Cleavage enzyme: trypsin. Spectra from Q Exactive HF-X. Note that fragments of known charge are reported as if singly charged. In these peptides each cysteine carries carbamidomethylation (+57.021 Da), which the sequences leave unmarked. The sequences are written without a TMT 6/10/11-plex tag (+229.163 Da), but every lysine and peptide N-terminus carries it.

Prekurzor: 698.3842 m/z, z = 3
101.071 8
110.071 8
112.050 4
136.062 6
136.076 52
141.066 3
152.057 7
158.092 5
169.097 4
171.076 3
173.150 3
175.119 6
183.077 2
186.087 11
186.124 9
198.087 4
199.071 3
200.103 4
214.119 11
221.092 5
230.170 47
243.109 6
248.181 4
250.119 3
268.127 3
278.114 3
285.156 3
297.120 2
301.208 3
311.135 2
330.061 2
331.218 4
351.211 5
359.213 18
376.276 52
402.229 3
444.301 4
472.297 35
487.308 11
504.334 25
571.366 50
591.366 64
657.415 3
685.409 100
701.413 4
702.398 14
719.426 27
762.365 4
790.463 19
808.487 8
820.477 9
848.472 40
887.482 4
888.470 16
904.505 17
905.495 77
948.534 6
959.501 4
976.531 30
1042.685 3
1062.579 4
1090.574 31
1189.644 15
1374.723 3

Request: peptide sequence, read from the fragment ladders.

The precursor ion (m/z 698.3842, charge 3+) has a neutral mass of 2092.131 Da.

Beginning at water plus a proton (19.018), read the y ions from the C-terminus:
y1 376.276: +357.258 = K(+229.16)
y2 504.334: +128.058 = Q
y3 591.366: +87.032 = S
y4 719.426: +128.060 = Q
y5 790.463: +71.037 = A
y6 904.505: +114.042 = N
Delta mass, final y ion to intact peptide (MH+): 1188.63 = a gap of unknown composition

b ions read from the N-terminal end; the starting point is a proton (1.007):
b1 359.213: +358.206 = E with the terminal +229.16
b2 472.297: +113.084 = L/I
b3 571.366: +99.069 = V
b4 685.409: +114.043 = N
b5 848.472: +163.063 = Y
b6 905.495: +57.023 = G
b7 976.531: +71.036 = A
b8 1090.574: +114.043 = N
b9 1189.644: +99.070 = V
b11 1374.723: +185.079 = a gap that could be A + N, or G + Q

Record: peptide ELVNYGANVNAQSQK, matched; mass 2092.132 Da, calculated. These steps cannot tell L from I.

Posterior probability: 0.99
Assignments: 101.07: imm. Q, 136.08: imm. Y, 158.09: internal AN-CO, 186.09: internal AN, 186.12: internal VN-CO, 200.10: internal AQ, 214.12: internal VN, 221.09: internal YG, 230.17: tag ion, 243.11: internal GAN, 250.12: internal NY-CO, 278.11: internal NY, 285.16: internal ANV, 331.22: a1, 351.21: y4-H2O++, 359.21: b1, 376.28: y1, 444.30: a2, 472.30: b2, 487.31: y2-NH3, 504.33: y2, 571.37: b3, 591.37: y3, 657.42: a4, 685.41: b4, 701.41: y4-H2O, 702.40: y4-NH3, 719.43: y4, 790.46: y5, 820.48: a5, 848.47: b5, 887.48: b6-H2O, 888.47: b6-NH3, 904.51: y6, 905.50: b6, 948.53: a7, 959.50: b7-NH3, 976.53: b7, 1062.58: a8, 1090.57: b8, 1189.64: b9, 1374.72: b11